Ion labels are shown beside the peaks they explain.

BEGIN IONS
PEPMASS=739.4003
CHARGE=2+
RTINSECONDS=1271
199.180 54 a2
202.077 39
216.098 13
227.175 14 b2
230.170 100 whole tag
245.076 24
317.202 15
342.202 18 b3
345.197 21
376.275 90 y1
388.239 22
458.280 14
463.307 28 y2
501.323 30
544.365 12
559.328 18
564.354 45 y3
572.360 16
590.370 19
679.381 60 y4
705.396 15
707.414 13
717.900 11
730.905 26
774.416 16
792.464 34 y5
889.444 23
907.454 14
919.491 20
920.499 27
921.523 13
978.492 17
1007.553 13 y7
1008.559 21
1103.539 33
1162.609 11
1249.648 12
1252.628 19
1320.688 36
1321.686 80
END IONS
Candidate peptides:
  IIDESQLDTSK(tmt): very strong, 99%
Modifications: a TMT 6/10/11-plex tag on K11
Formula: C60[13C]4H109N14[15N]O24
Monoisotopic mass: 1476.7874 Da
Share of listed intensity explained: 41%
Bonds covered: 8 of 10
Precursor neutral mass: 1476.786 Da
Residues whose order the peaks leave open: S5-Q6

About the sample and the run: The sample material stems from Chryseobacterium sp. P567. The sample: strain: WX1; material: cells; time: 24 h; medium: doxycycline degradation medium. The digest was prepared with trypsin. Instrument: Orbitrap Exploris 480; fragmentation: HCD.